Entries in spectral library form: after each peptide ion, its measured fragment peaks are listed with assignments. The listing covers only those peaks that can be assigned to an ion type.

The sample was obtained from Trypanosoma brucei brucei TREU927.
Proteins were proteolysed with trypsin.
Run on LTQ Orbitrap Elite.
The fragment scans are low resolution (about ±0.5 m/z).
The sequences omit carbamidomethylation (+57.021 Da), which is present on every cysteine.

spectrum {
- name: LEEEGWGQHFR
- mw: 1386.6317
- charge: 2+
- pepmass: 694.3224
	215.19,12 a2
	243.12,21 b2
	322.25,33 y2
	372.20,10 b3
	444.51,11 y7^2+
	459.33,34 y3
	460.32,8 y3 isotope
	484.28,8 b4-17
	501.22,7 b4
	508.75,15 y8^2+
	564.42,75 y9-18^2+
	573.42,100 y9^2+
	587.35,16 y4
	627.49,7 y5-17
	637.76,26 y10^2+
	644.36,97 y5
	645.37,23 y5 isotope
	685.54,43 p-18^2+
	716.36,7 a6
	726.36,6 b6-18
	744.45,9 b6
	783.44,5 b7-18
	830.44,28 y6
	831.44,10 y6 isotope
	887.48,87 y7
	888.45,25 y7 isotope
	929.49,8 b8
	1016.56,46 y8
	1017.67,17 y8 isotope
	1038.55,5 a9
	1066.56,12 b9
	1067.49,7 b9 isotope
	1128.63,6 y9-17
	1145.63,35 y9
	1146.52,15 y9 isotope
	1213.57,14 b10
	1214.56,6 b10 isotope
}
Match confidence: confident

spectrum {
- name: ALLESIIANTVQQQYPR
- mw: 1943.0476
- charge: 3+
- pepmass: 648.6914
	272.18,68 y2
	435.19,61 y3
	514.33,12 b5
	554.50,36 b11-18^2+
	563.37,29 y4
	567.38,35 y9^2+
	603.19,35 y10^2+
	627.58,72 b12^2+
	691.38,44 y5
	692.48,12 y5 isotope
	722.53,15 b7-18
	740.56,23 b7
	755.54,35 b14^2+
	759.37,16 y13^2+
	819.46,100 y6
	820.42,28 y6 isotope
	836.93,14 b15^2+
	880.81,43 y15^2+
}
Match confidence: confident

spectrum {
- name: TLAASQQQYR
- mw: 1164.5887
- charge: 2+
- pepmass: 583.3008
	175.14,8 y1
	187.11,41 a2
	215.11,41 b2
	268.21,6 b3-18
	286.22,43 b3
	338.22,25 y2
	357.23,20 b4
	358.23,5 b4 isotope
	405.24,14 y6^2+
	444.31,7 b5
	466.29,24 y3
	467.44,34 y8-18^2+
	476.33,100 y8^2+
	533.01,5 y9^2+
	554.28,11 b6-18
	572.30,11 b6
	574.51,55 p-18^2+
	594.37,31 y4
	595.41,5 y4 isotope
	682.49,4 b7-18
	700.50,13 b7
	722.46,23 y5
	723.47,8 y5 isotope
	809.46,67 y6
	828.49,7 b8
	880.52,43 y7
	881.52,17 y7 isotope
	951.56,82 y8
	952.58,20 y8 isotope
	991.65,5 b9
}
Match confidence: confident

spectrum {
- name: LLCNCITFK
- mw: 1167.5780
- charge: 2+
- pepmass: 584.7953
	199.14,27 a2
	227.19,21 b2
	294.23,14 y2
	387.16,10 b3
	395.32,29 y3
	396.29,3 y3 isotope
	471.91,90 y7^2+
	501.40,4 b4
	508.47,8 y4
	528.42,40 y8^2+
	668.49,7 y5
	757.38,6 b6-17
	758.45,3 b6-17 isotope
	774.45,5 b6
	782.45,40 y6
	783.57,10 y6 isotope
	925.53,3 y7-17
	942.52,100 y7
	943.53,27 y7 isotope
}
Match confidence: confident